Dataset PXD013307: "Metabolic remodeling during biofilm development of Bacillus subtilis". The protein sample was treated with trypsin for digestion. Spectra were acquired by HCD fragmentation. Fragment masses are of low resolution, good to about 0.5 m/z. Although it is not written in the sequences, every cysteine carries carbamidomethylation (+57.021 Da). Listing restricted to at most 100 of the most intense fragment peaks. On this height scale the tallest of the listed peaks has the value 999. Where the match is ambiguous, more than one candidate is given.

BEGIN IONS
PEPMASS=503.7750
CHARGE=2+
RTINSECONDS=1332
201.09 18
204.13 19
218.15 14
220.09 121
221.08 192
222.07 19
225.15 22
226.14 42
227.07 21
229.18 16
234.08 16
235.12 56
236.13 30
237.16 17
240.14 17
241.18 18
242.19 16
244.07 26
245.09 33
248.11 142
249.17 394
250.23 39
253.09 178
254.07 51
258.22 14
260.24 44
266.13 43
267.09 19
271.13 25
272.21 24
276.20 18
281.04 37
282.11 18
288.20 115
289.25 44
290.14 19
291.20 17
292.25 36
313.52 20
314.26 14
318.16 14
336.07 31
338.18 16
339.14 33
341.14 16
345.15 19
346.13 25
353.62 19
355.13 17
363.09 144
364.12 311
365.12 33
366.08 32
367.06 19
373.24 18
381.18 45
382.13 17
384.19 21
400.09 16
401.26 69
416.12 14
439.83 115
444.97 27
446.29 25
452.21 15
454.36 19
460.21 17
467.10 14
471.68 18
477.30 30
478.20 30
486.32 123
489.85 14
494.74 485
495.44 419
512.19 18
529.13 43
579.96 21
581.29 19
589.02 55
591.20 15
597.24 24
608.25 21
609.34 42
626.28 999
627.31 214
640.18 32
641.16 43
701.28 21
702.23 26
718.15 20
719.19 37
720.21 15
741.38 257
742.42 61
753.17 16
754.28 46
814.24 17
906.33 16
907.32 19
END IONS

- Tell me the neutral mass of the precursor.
  It is 1005.535 Da, since (m/z − 1.00728) × 2 gives that value.

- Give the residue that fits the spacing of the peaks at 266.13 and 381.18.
  A gap of 115.05 fits aspartate (D), residue mass 115.03.

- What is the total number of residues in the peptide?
  Residue count: 8.

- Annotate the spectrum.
  288.20 (y2+); 401.26 (y3+); 626.28 (y5+); 741.38 (y6+); 439.83 (y7++); 266.13 (b2+); 381.18 (b3+); 478.20 (b4+); 271.13 (y2-NH3+); 384.19 (y3-NH3+); 609.34 (y5-NH3+); 248.11 (b2-H2O+); 249.17 (b2-NH3+); 363.09 (b3-H2O+); 364.12 (b3-NH3+); 701.28 (b6-H2O+); 702.23 (b6-NH3+); 494.74 (precursor-H2O++); 365.12 (b3-NH3+ isotope); 627.31 (y5+ isotope); 742.42 (y6+ isotope)

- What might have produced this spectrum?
  QHDPQLLR (confident)

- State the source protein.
  Cysteine--tRNA ligase (cysS, Q06752), residues 283 to 290.